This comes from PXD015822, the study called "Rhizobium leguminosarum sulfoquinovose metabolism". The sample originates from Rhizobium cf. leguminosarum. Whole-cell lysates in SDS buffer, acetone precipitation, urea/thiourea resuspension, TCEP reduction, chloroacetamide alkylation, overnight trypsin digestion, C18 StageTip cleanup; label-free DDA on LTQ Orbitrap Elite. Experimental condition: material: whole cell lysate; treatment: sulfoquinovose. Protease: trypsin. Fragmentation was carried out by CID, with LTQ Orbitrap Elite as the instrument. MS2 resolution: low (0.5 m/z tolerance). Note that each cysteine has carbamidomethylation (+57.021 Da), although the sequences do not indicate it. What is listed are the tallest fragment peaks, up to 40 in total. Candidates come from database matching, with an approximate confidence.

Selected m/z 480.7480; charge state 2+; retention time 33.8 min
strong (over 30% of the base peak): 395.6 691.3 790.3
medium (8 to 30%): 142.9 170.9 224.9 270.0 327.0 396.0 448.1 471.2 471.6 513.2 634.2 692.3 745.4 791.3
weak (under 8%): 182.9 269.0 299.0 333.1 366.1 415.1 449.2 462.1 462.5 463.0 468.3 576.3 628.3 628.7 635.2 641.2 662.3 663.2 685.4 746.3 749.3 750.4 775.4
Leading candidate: AVVGWDSAR (99%)
Mods: none
Molecular formula: C42H65N13O13
Precursor mass error: -1.1 ppm
Bond coverage: 5 of 8
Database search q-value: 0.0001
Observed mass: 959.481 Da
Residues the ladder does not order: A1-V2, S7-R9
Interpreted peaks:
mz,ion
333.1,y3
448.1,y4
634.2,y5
691.3,y6
790.3,y7
395.6,y7(2+)
170.9,b2
270.0,b3
327.0,b4
513.2,b5
628.3,b6
142.9,a2
471.6,prec-18(2+)
449.2,y4+i
635.2,y5+i
692.3,y6+i
791.3,y7+i